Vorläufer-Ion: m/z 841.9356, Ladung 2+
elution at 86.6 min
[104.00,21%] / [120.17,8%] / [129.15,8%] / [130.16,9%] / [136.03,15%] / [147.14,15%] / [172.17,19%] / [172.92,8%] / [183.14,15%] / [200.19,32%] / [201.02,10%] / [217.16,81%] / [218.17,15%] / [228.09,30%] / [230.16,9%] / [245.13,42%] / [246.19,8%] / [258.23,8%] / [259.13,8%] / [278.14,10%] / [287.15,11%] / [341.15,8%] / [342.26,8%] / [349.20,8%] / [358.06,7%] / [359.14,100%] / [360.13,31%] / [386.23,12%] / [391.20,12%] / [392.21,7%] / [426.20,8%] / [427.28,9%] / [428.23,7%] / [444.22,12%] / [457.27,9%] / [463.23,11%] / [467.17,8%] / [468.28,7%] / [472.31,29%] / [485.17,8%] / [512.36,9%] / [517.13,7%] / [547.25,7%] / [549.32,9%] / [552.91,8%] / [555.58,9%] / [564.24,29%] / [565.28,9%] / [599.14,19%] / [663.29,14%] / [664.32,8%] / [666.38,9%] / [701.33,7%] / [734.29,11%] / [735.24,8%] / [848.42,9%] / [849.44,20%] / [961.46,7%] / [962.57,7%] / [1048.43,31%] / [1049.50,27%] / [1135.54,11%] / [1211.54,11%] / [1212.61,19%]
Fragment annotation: 129.15 -> y1-H2O; 136.03 -> Imm-Y; 147.14 -> y1; 217.16 -> a2; 245.13 -> b2; 278.14 -> y2; 341.15 -> b3-H2O; 342.26 -> b3-NH3; 349.20 -> y3; 359.14 -> b3; 360.13 -> b3+i; 444.22 -> a4; 463.23 -> y4; 472.31 -> b4; 547.25 -> y5-NH3; 564.24 -> y5; 565.28 -> y5+i; 663.29 -> y6; 664.32 -> y6+i; 734.29 -> y7; 848.42 -> y8; 961.46 -> y9; 1048.43 -> y10; 1211.54 -> y11
Best match: MINLYSLNAVTNAMK
Reliability: secure
Elemental formula: C73H123N19O22S2 | Monoisotopic mass: 1681.8531 Da | Precursor error: +2.1 ppm | Bonds covered: 13 of 14 | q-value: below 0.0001 | Protein's organism: Salmonella phage | Residues the ladder does not order: M1-I2

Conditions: Origin (species): Salmonella phage SPN3US. The enzyme used for digestion was trypsin. Recorded on Orbitrap Fusion Lumos. Expect fragment mass errors of up to 0.5 m/z.